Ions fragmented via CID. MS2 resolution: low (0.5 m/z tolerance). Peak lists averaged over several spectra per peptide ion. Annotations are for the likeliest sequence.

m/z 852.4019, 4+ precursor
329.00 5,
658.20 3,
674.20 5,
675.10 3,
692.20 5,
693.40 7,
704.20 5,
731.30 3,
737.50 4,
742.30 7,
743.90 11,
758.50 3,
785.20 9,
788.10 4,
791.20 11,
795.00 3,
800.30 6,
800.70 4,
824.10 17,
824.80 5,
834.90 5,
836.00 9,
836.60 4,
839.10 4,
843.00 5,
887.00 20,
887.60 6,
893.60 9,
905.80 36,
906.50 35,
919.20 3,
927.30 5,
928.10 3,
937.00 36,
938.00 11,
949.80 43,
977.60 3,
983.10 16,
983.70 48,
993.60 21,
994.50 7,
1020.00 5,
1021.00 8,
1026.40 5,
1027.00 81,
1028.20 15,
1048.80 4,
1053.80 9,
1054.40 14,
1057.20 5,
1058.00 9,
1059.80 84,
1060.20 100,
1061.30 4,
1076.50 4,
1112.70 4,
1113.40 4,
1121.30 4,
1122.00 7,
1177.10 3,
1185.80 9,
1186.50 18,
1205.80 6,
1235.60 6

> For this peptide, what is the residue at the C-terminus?
R, arginine.

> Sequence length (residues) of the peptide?
31 residues in total.

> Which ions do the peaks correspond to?
y12^2 = 693.40 | y13^2 +T = 743.90 | y15^2 +AI = 836.00 | y16^2 +D = 893.60 | y17^2 +S = 937.00 | y18^2 +L = 993.60 | y19^2 +Q = 1058.00 | y21^2 +EQ = 1186.50 | y21^3 = 791.20 | y22^2 +V = 1235.60 | y22^3 = 824.10 | y24^3 +GM = 887.00 | y25^3 +G = 905.80 | y26^3 +M = 949.80 | y27^3 +T = 983.10 | y28^3 +M = 1027.00 | y29^3 +V = 1060.20 | b6 = 692.20 | y21-H2O^3 = 785.20 | y28-H2O^3 = 1021.00 | b7-H2O = 731.30

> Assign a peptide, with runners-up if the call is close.
TQVMTMGGMVEQQLSDAITAMHNQDSDLAKR
Match confidence: 99%

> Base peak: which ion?
The ion y29^3 accounts for m/z 1060.20: the last 29 residues (VMTMGGMVEQQLSDAITAMHNQDSDLAKR), charge 3+.

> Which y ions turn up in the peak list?
y12, y13, y15, y16, y17, y18, y19, y21, y22, y24, y25, y26, y27, y28 and y29.

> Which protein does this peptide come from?
Phosphate-specific transport system accessory protein PhoU (phoU, P0A9K7), residues 23 to 53.